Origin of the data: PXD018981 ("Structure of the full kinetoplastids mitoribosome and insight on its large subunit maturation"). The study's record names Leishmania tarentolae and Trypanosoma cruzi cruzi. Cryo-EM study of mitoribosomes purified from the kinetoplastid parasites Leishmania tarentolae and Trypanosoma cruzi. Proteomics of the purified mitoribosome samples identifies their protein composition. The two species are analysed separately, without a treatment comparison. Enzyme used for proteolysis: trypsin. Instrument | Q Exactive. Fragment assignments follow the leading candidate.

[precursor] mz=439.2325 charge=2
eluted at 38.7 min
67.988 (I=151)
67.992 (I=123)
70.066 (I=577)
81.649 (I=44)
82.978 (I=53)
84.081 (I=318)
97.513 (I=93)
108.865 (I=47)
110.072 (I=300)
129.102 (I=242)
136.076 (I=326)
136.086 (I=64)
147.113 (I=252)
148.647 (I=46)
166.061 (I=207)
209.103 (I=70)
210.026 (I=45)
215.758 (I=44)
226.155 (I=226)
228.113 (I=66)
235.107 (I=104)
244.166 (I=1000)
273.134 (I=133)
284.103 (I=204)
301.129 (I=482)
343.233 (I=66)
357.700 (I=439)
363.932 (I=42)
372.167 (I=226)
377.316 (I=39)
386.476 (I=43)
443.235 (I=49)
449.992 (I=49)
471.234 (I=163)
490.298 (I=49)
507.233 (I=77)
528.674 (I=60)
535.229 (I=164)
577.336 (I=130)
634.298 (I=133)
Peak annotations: y1 = 147.113, y2 = 244.166, y3 = 343.233, y5 = 577.336, y6++ = 357.700, b2 = 301.129, b3 = 372.167, b4 = 535.229, b5 = 634.298, y1-H2O = 129.102, y2-H2O = 226.155, a2 = 273.134, a4 = 507.233, internal HA = 209.103, internal AY = 235.107, internal HAYV = 471.234, P immonium = 70.066, K-NH3 immonium = 84.081, H immonium = 110.072, Y immonium = 136.076
First choice: YHAYVPK (99%)
PTMs: none
Calculated monoisotopic mass: 876.4494 Da
Precursor mass error: +1.2 ppm
Matched intensity: 78%
Bonds covered: 6 of 6
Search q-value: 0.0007
Cleavage: one end was not made by the enzyme
Order taken from the database: none